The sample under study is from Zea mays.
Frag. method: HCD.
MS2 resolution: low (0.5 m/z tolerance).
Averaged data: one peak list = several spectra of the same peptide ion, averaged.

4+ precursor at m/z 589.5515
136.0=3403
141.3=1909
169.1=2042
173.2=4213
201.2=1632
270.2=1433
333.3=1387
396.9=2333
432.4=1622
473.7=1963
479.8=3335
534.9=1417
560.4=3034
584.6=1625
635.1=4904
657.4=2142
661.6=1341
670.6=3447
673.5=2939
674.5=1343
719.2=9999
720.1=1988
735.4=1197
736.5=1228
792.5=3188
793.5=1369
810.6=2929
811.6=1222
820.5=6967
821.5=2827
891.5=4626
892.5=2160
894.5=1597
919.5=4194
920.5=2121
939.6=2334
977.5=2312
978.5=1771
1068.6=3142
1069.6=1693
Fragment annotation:
- 333.3: y3 +SAR
- 432.4: y4 +V
- 560.4: y5 +Q
- 673.5: y6 +L
- 810.6: y7 +H
- 939.6: y8 +E
- 1068.6: y9 +E
- 534.9: y9 2+
- 584.6: y10 2+ +V
- 635.1: y11 2+ +T
- 670.6: y12 2+ +A
- 719.2: y13 2+ +P
- 479.8: y13 3+
- 657.4: b5
- 820.5: b6 +Y
- 919.5: b7 +V
- 661.6: y12-H2O 2+
- 891.5: a7
- 792.5: y7-H2O or a6
- 136.0: Imm-Y
- 674.5: y6 M+1
- 811.6: y7 M+1
- 821.5: b6 M+1
- 920.5: b7 M+1
Potential peptides: {"WREQGYVPATVEEHLQVSAR": "99%"}
Bonds covered: 13 of 19; From protein: Alpha-terpineol synthase, chloroplastic (TPS26, A0A1D6LTV0); Protein's organism: Zea mays